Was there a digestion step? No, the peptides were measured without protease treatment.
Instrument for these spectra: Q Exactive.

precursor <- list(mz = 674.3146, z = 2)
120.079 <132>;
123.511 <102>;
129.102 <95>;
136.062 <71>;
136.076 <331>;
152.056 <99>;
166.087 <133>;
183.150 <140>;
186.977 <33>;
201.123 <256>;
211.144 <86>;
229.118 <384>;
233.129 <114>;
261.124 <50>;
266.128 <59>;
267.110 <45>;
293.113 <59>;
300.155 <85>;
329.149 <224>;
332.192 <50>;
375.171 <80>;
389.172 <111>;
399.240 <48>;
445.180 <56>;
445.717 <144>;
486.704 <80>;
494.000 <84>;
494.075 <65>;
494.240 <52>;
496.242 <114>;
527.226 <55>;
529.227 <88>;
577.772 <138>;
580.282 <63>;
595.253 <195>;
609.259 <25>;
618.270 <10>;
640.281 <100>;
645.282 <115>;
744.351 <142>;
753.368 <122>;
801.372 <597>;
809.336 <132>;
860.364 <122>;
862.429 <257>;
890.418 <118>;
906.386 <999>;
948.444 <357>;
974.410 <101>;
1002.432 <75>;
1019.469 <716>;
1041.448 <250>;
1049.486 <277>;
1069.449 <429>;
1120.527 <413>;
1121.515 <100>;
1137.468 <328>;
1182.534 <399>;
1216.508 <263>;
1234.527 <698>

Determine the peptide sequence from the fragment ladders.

Converting the precursor at m/z 674.3146 (2+) to neutral mass gives 1346.615 Da.

We read the y series from the C-terminus, starting from water plus a proton (19.018):
y1 166.087: +147.069 = F
y2 329.149: +163.062 = Y
y4 595.253: +266.104 = possibly E + H (order not shown)
y6 860.364: +265.111 = possibly H + Q (order not shown)
y7 974.410: +114.046 = N
y8 1137.468: +163.058 = Y
y9 1234.527: +97.059 = P
The last y ion falls 113.09 short of MH+, which corresponds to L/I

Starting from a proton (1.007), the b series reads from the N-terminus:
b2 211.144: +210.137 = possibly L/I + P (order not shown)
b? 753.368: +542.224 = a stretch that the mass alone does not identify
b? 890.418: +137.050 = H
b? 1019.469: +129.051 = E
b? 1182.534: +163.065 = Y
From: last b ion; to: whole peptide (MH+ - H2O); difference: 147.08 = F

So far the sequence reads LPYN<gap 265.111>HEYF, with masses in place of the unread parts. L is written for L/I.

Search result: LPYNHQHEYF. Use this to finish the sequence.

HQ weighs 265.117, for the gap of 265.111.
The whole peptide comes to 1346.604 Da, against 1346.615 measured.

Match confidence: very strong, 99%
Peak assignments: b(8) = 1019.469, y(9) = 1234.527, b(9) = 1182.534, imm(Y) = 136.076, y(8) = 1137.468, y(9)-H2O = 1216.508, a(7) = 862.429, y(2) = 329.149, y(4) = 595.253, b(7)²⁺ = 445.717, a(2) = 183.150, y(1) = 166.087, imm(F) = 120.079, y(6) = 860.364, b(6) = 753.368, b(7) = 890.418, y(7) = 974.410, int(PYNHQ) = 640.281, b(2) = 211.144, b(8)-NH3 = 1002.432, y(9)-NH3²⁺ = 609.259